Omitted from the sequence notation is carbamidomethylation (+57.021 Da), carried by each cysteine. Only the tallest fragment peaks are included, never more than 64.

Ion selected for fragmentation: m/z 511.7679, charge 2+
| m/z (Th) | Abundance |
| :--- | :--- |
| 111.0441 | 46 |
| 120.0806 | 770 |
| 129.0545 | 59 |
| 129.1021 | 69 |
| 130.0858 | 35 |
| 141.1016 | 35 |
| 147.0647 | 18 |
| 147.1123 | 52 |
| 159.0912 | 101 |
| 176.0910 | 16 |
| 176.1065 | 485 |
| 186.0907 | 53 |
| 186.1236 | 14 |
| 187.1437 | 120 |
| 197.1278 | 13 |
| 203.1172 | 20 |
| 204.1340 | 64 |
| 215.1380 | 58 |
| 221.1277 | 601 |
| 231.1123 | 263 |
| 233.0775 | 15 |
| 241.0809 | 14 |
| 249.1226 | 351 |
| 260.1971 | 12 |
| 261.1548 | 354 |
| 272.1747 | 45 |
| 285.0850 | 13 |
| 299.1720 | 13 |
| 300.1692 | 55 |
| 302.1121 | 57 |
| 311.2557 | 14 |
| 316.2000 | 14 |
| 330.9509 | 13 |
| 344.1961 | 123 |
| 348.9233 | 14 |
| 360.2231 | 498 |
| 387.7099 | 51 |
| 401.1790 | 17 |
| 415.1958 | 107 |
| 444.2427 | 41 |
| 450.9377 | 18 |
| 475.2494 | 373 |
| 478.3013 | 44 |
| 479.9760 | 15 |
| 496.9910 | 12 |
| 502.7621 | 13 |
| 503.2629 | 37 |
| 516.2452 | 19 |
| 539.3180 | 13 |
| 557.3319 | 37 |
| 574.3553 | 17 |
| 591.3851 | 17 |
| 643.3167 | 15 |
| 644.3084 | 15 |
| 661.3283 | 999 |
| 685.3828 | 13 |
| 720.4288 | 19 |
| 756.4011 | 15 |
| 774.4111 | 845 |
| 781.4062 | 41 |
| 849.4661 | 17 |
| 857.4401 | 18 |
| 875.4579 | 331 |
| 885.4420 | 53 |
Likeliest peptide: FTIWDVGGK
Chance of being right: 99%
Other contenders: n/a
Molecular formula: C49H71N11O13 | Theoretical neutral mass: 1021.5233 Da | Precursor mass error: -2.0 ppm | Matched intensity: 83% | Bond coverage: 8 of 8 | Protein: E3 ubiquitin-protein ligase TRIM23 (TRIM23, P36406) | Precursor neutral mass: 1021.521 Da | Stretches of unproven order: none
What each peak is:
120.08 Imm-F
129.10 y1-H2O
130.09 y1-NH3
147.11 y1
159.09 Imm-W
186.12 y2-H2O
187.14 internal TI-CO
197.13 internal TI-H2O
204.13 y2
215.14 internal TI
221.13 a2
231.11 b2-H2O
249.12 b2
261.15 y3
272.17 internal IW-CO
300.17 internal IW
302.11 internal WD
344.20 b3-H2O
360.22 y4
387.71 y7(2+)
401.18 internal WDV
415.20 internal IWD
475.25 y5
502.76 p-H2O(2+)
516.25 internal TIWD
643.32 y6-H2O
661.33 y6
756.40 y7-H2O
774.41 y7
875.46 y8

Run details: This sample is of Homo sapiens origin. Enzyme: trypsin. Method used for fragmentation: HCD.